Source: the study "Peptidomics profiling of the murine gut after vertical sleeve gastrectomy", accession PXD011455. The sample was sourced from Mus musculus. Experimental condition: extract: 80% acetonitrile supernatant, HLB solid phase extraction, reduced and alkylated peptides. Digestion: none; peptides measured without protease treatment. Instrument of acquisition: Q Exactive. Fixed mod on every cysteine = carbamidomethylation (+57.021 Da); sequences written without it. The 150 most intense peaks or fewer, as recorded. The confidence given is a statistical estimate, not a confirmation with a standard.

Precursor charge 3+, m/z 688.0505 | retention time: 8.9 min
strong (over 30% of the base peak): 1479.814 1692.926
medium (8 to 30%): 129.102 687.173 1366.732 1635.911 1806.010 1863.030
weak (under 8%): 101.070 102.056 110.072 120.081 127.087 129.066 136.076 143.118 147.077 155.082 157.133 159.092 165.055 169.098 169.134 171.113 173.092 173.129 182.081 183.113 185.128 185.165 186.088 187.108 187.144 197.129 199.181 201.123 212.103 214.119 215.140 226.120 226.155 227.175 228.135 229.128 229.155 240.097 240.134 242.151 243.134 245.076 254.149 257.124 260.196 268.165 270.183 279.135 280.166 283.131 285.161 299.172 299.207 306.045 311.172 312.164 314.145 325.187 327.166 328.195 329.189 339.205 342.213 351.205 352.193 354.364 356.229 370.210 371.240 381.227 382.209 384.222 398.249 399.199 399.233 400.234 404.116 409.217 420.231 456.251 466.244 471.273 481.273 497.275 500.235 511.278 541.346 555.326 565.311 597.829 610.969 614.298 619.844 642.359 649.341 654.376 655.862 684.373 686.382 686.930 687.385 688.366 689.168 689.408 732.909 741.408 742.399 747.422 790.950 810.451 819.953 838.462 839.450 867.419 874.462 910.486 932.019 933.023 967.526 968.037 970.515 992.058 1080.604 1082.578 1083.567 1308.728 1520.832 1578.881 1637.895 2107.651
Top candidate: GAAGLGGVLGARPFPGGGVAARPG
Probability correct: 99%
Modifications: none; Elemental formula: C91H148N30O25; Explained intensity: 65%; Backbone bonds with an ion: 16 of 23; Neutral mass: 2061.130 Da; Stretches of unproven order: G1-A2, G10-A11, P13-F14, G17-V19, P23-G24
Peak identities:
mz,ion
101.070,a2+
120.081,imm. F
129.066,b2+
143.118,internal GL-CO
155.082,y2-H2O+
171.113,internal GL
173.092,y2+
212.103,internal PGG
214.119,internal GGV
228.135,internal GLG
229.128,a4+
242.151,internal AGL
257.124,b4+
270.183,internal GVL
299.172,internal AGLG
312.164,y3-NH3+
329.189,y3+
342.213,a5+
352.193,b5-H2O+
370.210,b5+
398.249,internal LGAR
409.217,b6-H2O+
466.244,b7-H2O+
471.273,y5+
565.311,b8-H2O+
619.844,y13++
684.373,y8+
741.408,y9+
838.462,y10+
932.019,y21++
1082.578,y12+
1366.732,y15+
1479.814,y16+
1578.881,y17+
1635.911,y18+
1692.926,y19+
1806.010,y20+
1863.030,y21+